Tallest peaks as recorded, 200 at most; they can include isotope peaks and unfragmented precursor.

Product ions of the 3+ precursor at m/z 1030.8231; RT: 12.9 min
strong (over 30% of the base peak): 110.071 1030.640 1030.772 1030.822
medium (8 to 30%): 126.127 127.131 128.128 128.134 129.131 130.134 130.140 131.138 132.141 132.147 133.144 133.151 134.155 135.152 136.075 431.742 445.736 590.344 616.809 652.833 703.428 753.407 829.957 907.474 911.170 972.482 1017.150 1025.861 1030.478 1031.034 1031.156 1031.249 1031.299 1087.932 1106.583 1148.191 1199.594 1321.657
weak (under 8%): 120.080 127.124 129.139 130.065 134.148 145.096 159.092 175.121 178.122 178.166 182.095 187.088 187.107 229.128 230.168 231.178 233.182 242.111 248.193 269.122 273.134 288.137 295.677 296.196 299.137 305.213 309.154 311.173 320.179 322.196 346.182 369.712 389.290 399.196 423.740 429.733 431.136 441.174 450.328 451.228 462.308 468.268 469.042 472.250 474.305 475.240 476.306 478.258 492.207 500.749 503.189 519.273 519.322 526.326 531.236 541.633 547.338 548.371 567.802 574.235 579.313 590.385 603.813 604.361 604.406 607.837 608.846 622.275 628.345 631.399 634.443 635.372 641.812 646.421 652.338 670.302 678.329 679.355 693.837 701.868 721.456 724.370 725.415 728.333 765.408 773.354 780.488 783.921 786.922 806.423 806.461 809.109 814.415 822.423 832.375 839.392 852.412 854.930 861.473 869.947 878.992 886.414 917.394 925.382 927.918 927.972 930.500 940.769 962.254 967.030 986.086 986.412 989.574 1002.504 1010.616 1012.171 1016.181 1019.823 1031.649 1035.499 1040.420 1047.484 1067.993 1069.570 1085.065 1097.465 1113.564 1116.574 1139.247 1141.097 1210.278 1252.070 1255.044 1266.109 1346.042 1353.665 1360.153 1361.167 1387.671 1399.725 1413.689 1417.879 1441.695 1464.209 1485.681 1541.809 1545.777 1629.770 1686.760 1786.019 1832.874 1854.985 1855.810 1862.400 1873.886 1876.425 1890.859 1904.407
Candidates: {"[+304.2071]-LGDYHFYGFGTDVDYETAFIHYR": "high, 99%"}
Modified residues: a TMTpro tag on the N-terminus | Formula: C140[13C]7H197N31[15N]2O41 | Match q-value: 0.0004 | Precursor neutral mass: 3089.447 Da | Order not shown by the fragments: L1-D3, G8-F9, T11-D12, V13-D14, Y15-E16, A18-F19, H21-Y22
Fragment annotation: immonium H at 110.07, immonium F at 120.08, tag reporter at 126.13, tag reporter at 127.12, tag reporter at 127.13, tag reporter at 128.13, tag reporter at 128.13, tag reporter at 129.13, tag reporter at 129.14, tag reporter at 130.13, tag reporter at 130.14, tag reporter at 131.14, tag reporter at 132.14, tag reporter at 132.15, tag reporter at 133.14, tag reporter at 133.15, tag reporter at 134.15, tag reporter at 134.16, tag reporter at 135.15, immonium Y at 136.08, y1 at 175.12, tag ion at 305.21, b5++ at 445.74, y3 at 475.24, b6++ at 519.27, b3 at 590.34, b9-H2O++ at 693.84, a4 at 725.42, b4 at 753.41, y6 at 806.42, b12++ at 839.39, y7 at 907.47, precursor+++ at 1030.82, precursor+++ 13C at 1031.16, y9 at 1199.59, b19++ at 1252.07, y11 at 1413.69, y13 at 1629.77, y14 at 1686.76, b14-H2O at 1873.89, y16 at 1890.86

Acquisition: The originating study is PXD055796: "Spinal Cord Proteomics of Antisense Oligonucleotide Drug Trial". Sample: Homo sapiens. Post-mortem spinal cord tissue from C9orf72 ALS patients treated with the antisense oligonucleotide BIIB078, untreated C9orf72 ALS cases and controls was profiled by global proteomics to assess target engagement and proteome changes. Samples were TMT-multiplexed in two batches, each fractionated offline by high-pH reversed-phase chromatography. Sample details: run type: fraction series; material: spinal cord tissue; extract: high-pH reversed-phase peptide fraction; fraction: 86. Proteolysis was carried out with trypsin. Recorded with HCD fragmentation (instrument: Orbitrap Astral).